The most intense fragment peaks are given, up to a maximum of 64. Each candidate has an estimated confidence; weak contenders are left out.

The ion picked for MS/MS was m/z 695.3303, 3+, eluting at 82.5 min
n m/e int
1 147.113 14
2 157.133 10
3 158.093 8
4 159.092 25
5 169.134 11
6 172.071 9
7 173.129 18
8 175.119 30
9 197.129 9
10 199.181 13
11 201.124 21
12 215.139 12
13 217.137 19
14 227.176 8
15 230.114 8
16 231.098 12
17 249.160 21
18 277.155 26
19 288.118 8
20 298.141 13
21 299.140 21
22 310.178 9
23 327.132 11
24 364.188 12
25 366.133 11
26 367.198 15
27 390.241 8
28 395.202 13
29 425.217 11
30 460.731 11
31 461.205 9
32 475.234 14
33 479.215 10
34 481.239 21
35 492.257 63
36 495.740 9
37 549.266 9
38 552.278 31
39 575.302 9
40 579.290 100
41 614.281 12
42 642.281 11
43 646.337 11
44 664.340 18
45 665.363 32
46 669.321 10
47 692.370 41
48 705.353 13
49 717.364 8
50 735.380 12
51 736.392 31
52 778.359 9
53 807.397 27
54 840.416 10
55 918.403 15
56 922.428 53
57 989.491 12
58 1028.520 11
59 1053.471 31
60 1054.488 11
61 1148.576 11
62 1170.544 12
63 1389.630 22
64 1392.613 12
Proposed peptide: YYDSLYLLMDDISPGYR
Est. probability: 99%
Could also be: n/a
Precursor mass error: +3.9 ppm; Share of listed intensity explained: 42%; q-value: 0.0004; Observed mass: 2082.969 Da; Stretches of unproven order: D3-L5, Y6-L8, G15-Y16
Peak assignments: 175.12 = y1; 395.20 = y3; 492.26 = y4; 579.29 = y5; 692.37 = y6; 807.40 = y7; 922.43 = y8; 1053.47 = y9; 327.13 = b2; 642.28 = b5; 1392.61 = b11; 158.09 = y1-NH3; 475.23 = y4-NH3; 299.14 = a2; 614.28 = a5; 364.19 = int SLY; 390.24 = int LYL; 479.22 = int YDSL

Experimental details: Digestion was done with trypsin. Spectra were acquired by HCD fragmentation.